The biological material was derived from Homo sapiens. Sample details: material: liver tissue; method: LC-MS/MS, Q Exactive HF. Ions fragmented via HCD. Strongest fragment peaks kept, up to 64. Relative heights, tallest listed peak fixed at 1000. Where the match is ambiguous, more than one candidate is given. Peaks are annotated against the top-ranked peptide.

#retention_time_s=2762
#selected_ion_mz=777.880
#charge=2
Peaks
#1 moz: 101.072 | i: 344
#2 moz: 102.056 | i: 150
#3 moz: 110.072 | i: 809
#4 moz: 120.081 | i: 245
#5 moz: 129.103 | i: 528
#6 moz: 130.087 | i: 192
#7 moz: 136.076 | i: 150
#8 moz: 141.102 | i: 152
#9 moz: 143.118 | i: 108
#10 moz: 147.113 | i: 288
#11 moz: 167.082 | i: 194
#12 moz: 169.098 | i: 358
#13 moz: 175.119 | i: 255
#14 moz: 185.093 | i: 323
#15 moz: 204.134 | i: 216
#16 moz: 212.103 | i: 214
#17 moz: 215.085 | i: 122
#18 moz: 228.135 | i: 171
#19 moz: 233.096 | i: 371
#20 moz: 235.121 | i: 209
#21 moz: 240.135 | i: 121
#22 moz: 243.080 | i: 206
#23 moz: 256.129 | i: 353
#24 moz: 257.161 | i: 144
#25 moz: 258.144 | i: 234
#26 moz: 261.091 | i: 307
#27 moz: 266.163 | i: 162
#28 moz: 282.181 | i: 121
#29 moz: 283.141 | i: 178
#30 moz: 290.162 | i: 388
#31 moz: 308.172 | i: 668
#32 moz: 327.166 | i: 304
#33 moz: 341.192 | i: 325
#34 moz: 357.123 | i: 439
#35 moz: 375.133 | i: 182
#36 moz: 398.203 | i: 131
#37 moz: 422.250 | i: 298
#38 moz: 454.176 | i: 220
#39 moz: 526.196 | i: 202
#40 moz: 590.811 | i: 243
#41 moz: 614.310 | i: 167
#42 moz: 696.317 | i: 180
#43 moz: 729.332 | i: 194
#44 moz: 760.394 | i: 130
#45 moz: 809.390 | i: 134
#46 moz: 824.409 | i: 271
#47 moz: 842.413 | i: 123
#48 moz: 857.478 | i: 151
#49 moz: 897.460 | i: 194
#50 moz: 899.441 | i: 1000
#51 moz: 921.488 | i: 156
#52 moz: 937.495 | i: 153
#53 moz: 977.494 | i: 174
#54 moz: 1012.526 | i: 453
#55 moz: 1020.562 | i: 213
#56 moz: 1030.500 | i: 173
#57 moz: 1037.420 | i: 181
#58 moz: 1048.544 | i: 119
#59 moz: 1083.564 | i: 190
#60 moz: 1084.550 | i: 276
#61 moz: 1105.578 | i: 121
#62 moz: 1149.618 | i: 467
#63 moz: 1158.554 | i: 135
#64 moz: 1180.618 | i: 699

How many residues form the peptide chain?
Number of residues: 14.

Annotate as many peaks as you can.
204.134 -> y2, 341.192 -> y3, 614.310 -> y5, 729.332 -> y6, 842.413 -> y7, 899.441 -> y8, 1012.526 -> y9, 1083.564 -> y10, 1180.618 -> y11, 590.811 -> y11++, 261.091 -> b2, 375.133 -> b3, 824.409 -> y7-H2O, 243.080 -> b2-H2O, 357.123 -> b3-H2O, 454.176 -> b4-H2O, 526.196 -> b5-NH3, 809.390 -> b8-NH3, 102.056 -> a1, 233.096 -> a2, 141.102 -> internal PA-CO, 169.098 -> internal PA, 212.103 -> internal NP, 266.163 -> internal HK, 282.181 -> internal PAL, 283.141 -> internal NPA, 110.072 -> immonium H

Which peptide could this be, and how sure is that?
EMNPALGIDC[+57.0215]LHKG
Confidence in the match: good, 90%
Also possible: none

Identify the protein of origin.
T-complex protein 1 subunit epsilon (CCT5, P48643), residues 484 to 497.

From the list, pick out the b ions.
b2 and b3.